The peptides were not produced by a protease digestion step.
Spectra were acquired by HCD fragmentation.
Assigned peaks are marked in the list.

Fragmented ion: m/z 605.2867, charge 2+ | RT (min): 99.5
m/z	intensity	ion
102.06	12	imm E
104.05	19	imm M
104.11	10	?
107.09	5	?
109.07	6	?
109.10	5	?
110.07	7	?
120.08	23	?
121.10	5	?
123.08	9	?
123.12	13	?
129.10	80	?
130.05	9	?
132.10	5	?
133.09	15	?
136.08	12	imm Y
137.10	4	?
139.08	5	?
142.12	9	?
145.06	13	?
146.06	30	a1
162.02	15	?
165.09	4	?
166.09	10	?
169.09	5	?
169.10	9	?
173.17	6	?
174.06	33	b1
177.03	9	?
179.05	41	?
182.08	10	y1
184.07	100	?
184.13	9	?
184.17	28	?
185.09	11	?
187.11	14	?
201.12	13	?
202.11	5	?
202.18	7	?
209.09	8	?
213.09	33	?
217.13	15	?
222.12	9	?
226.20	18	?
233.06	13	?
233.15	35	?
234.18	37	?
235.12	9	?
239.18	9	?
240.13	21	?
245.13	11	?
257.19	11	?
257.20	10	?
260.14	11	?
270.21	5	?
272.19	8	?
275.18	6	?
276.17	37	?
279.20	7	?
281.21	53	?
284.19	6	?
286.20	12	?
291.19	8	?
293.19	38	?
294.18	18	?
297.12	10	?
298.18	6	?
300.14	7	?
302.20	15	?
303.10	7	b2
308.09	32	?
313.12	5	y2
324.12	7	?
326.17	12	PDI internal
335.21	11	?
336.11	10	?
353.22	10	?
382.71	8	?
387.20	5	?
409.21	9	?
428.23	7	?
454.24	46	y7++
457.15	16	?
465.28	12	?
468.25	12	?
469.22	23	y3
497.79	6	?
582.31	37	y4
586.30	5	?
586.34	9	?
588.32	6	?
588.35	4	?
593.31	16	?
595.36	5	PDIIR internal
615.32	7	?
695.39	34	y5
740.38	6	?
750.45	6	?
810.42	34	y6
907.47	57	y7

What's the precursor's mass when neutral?
Neutral mass = 2 × (m/z − 1.00728) = 1208.559 Da.

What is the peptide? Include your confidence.
1) [Acetyl]-MEPDIIRMY [secure]